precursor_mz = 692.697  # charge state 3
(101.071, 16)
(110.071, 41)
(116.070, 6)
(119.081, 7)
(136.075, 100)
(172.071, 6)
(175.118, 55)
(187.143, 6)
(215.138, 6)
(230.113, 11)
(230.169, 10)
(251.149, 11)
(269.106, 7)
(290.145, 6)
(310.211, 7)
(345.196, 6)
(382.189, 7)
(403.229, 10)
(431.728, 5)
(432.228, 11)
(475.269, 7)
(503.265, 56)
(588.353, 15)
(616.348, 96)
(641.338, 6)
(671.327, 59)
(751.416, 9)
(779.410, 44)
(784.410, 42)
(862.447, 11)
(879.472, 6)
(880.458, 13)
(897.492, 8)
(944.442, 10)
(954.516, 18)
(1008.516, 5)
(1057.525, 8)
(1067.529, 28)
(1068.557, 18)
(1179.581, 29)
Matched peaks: 101.071 = imm Q, 110.071 = imm H, 136.075 = imm Y, 172.071 = int. NG, 175.118 = y1, 230.113 = int. TQ, 230.169 = cleaved tag, 251.149 = int. LH, 269.106 = int. HM, 290.145 = y2, 345.196 = b1, 382.189 = int. LHM, 403.229 = y3, 432.228 = b2, 475.269 = a3, 503.265 = b3, 588.353 = a4, 616.348 = b4, 671.327 = y5, 751.416 = a5, 779.410 = b5, 784.410 = y6, 862.447 = b6-H2O, 880.458 = b6, 897.492 = y7, 954.516 = y8, 1008.516 = b7, 1068.557 = y9, 1179.581 = b9
First choice: (tmt)-DSALYTQNGILHMLDR (99%)
Modifications: a TMT 6/10/11-plex tag on the N-terminus
Calculated monoisotopic mass: 2075.0673 Da
Share of listed intensity explained: 89%
Bond coverage: 14 of 15
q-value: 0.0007
Species: Nematostella vectensis
Residues whose order the peaks leave open: H12-M13

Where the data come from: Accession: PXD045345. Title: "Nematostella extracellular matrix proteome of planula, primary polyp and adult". Sample origin: Nematostella vectensis. Recorded for this sample: material: decellularized mesoglea (extracellular matrix). Peptides were generated by digestion with trypsin. Data were collected on Q Exactive.